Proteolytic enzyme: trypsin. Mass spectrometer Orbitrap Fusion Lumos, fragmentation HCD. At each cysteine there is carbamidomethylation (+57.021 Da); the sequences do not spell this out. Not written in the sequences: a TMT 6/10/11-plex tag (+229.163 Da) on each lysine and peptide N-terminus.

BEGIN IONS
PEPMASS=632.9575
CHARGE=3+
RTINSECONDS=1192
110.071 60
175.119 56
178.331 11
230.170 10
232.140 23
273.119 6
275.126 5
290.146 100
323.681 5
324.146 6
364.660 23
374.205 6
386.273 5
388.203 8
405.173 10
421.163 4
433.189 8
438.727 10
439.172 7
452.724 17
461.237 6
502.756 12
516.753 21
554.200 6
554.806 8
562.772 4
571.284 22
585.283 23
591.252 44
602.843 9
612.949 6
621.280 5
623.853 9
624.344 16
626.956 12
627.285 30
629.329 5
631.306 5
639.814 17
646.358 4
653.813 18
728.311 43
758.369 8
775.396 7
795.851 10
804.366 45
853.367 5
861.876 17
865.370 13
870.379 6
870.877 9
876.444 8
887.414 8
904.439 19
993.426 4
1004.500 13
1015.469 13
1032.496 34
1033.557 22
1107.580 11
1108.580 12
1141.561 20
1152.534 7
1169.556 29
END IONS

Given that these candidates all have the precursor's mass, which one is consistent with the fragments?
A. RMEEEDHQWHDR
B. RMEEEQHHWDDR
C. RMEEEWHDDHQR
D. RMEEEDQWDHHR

Answer: B
Matches (b and y ions) = 12 for A, 23 for B, 10 for C and 10 for D.

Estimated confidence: very high
What each peak is: y2+ (290.146) | H immonium (110.071) | y1+ (175.119) | b10++ (804.366) | y4+ (591.252) | y5+ (728.311) | b6+ (1032.496) | parent-NH3+++ (627.285) | b7+ (1169.556) | y5++ (364.660) | b7++ (585.283) | b6++ (516.753) | a7+ (1141.561) | b5+ (904.439) | b8++ (653.813) | b11++ (861.876) | b5++ (452.724) | b6-NH3+ (1015.469) | a6+ (1004.500) | y6+ (865.370) | parent-H2O+++ (626.956) | tag ion (230.170) | y3+ (405.173) | b10-NH3++ (795.851) | y6++ (433.189) | b4-NH3+ (758.369) | a5+ (876.444) | b5-NH3+ (887.414) | b4++ (388.203) | b4+ (775.396) | HWD internal (439.172) | b7-NH3+ (1152.534) | HW internal (324.146) | HWDD internal (554.200) | y2-NH3+ (273.119) | b3-NH3+ (629.329) | b11-NH3++ (853.367) | HH internal (275.126) | b3++ (323.681) | b1+ (386.273) | b3+ (646.358) | y7+ (993.426)